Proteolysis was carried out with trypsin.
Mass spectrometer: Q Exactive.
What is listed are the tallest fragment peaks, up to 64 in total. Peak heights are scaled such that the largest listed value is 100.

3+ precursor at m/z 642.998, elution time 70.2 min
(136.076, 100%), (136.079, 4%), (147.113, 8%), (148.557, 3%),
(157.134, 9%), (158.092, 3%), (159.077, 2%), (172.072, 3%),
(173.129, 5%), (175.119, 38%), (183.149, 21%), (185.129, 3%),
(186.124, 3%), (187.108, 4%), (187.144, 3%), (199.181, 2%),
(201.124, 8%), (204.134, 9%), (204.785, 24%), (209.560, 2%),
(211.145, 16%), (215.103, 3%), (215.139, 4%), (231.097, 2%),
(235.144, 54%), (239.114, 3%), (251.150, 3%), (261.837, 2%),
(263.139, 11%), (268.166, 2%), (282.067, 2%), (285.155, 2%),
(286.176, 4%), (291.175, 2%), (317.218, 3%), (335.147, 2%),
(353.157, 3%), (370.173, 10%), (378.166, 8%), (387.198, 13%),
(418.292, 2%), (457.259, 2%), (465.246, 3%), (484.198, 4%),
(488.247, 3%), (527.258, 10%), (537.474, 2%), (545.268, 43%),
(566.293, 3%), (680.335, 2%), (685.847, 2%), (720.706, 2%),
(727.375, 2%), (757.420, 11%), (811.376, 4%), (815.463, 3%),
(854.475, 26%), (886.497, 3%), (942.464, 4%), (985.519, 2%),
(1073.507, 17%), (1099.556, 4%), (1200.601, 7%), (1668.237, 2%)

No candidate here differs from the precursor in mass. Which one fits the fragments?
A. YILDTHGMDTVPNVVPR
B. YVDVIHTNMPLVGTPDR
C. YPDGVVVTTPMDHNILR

It is B, YVDVIHTNMPLVGTPDR. Count of matched b and y ions: 2 for A, 14 for B and 1 for C.

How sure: high, 99%
Identified fragments: 175.12 is y1+ | 387.20 is y3+ | 488.25 is y4+ | 545.27 is y5+ | 757.42 is y7+ | 854.48 is y8+ | 985.52 is y9+ | 1099.56 is y10+ | 1200.60 is y11+ | 263.14 is b2+ | 378.17 is b3+ | 727.38 is b6+ | 942.46 is b8+ | 1073.51 is b9+ | 158.09 is y1-NH3+ | 370.17 is y3-NH3+ | 527.26 is y5-H2O+ | 235.14 is a2+ | 159.08 is GT internal | 183.15 is PL-CO internal | 187.11 is VD-CO internal | 211.15 is PL internal | 215.10 is VD internal | 239.11 is HT internal | 251.15 is IH internal | 335.15 is HTN-H2O internal | 353.16 is HTN internal | 465.25 is DVIH internal | 484.20 is HTNM internal | 136.08 is immonium Y
Probable second peptide in the scan: ALTLAGNDVLIGK/2 at m/z 642.88, with 147.11 is y1+ | 185.13 is b2+ | 204.13 is y2+ | 286.18 is b3+ | 317.22 is y3+ | 815.46 is y8+ | 886.50 is y9+